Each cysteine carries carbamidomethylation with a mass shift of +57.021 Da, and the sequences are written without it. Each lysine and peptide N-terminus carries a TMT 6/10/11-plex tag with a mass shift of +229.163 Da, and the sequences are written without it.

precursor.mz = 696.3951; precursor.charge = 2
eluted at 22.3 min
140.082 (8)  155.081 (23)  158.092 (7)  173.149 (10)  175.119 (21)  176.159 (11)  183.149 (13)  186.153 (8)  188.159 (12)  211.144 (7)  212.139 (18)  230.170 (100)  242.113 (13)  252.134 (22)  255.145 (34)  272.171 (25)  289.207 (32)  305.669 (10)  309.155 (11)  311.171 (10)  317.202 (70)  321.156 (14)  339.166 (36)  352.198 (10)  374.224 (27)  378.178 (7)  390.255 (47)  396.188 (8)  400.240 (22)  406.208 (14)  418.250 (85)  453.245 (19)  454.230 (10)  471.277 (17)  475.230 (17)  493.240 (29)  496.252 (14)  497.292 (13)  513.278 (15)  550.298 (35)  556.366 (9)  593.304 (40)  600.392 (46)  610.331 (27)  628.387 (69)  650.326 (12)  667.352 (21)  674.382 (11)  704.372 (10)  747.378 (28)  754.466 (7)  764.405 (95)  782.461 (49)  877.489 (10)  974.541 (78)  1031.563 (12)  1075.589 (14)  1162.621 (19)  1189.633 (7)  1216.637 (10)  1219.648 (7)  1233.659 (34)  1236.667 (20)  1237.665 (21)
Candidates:
#1 STPLPGPPGSPR - 99%
PTMs: only the fixed ones | Monoisotopic mass: 1390.7772 Da | Error: -1.1 ppm | Intensity explained: 74% | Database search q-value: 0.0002 | Taxon: Rattus norvegicus | Neutral mass: 1390.776 Da
Explained peaks:
140.082 (8)(n/a)  155.081 (23)(PG internal)  158.092 (7)(y_1-NH3)  173.149 (10)(n/a)  175.119 (21)(y_1)  176.159 (11)(n/a)  183.149 (13)(PL-CO internal)  186.153 (8)(n/a)  188.159 (12)(n/a)  211.144 (7)(PL internal)  212.139 (18)(n/a)  230.170 (100)(tag ion)  242.113 (13)(PGS internal)  252.134 (22)(PGP internal)  255.145 (34)(y_2-NH3)  272.171 (25)(y_2)  289.207 (32)(a_1)  305.669 (10)(y_6^2)  309.155 (11)(GPPG internal)  311.171 (10)(n/a)  317.202 (70)(b_1)  321.156 (14)(n/a)  339.166 (36)(PPGS internal)  352.198 (10)(n/a)  374.224 (27)(n/a)  378.178 (7)(n/a)  390.255 (47)(a_2)  396.188 (8)(n/a)  400.240 (22)(b_2-H2O)  406.208 (14)(PGPPG internal)  418.250 (85)(b_2)  453.245 (19)(n/a)  454.230 (10)(n/a)  471.277 (17)(n/a)  475.230 (17)(n/a)  493.240 (29)(PGPPGS internal)  496.252 (14)(y_5-NH3)  497.292 (13)(b_3-H2O)  513.278 (15)(y_5)  550.298 (35)(n/a)  556.366 (9)(n/a)  593.304 (40)(y_6-NH3)  600.392 (46)(a_4)  610.331 (27)(y_6)  628.387 (69)(b_4)  650.326 (12)(y_7-NH3)  667.352 (21)(y_7)  674.382 (11)(n/a)  704.372 (10)(n/a)  747.378 (28)(y_8-NH3)  754.466 (7)(a_6)  764.405 (95)(y_8)  782.461 (49)(b_6)  877.489 (10)(y_9)  974.541 (78)(y_10)  1031.563 (12)(n/a)  1075.589 (14)(y_11)  1162.621 (19)(n/a)  1189.633 (7)(n/a)  1216.637 (10)(n/a)  1219.648 (7)(n/a)  1233.659 (34)(n/a)  1236.667 (20)(n/a)  1237.665 (21)(n/a)

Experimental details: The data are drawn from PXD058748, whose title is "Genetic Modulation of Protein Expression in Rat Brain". Sample source (organism): Rattus norvegicus. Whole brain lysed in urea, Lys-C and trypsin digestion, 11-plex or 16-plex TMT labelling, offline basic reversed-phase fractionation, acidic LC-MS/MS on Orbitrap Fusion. Recorded for this sample: material: whole brain. Proteolysis was carried out with trypsin. MS instrument: Orbitrap Fusion | fragmentation: HCD.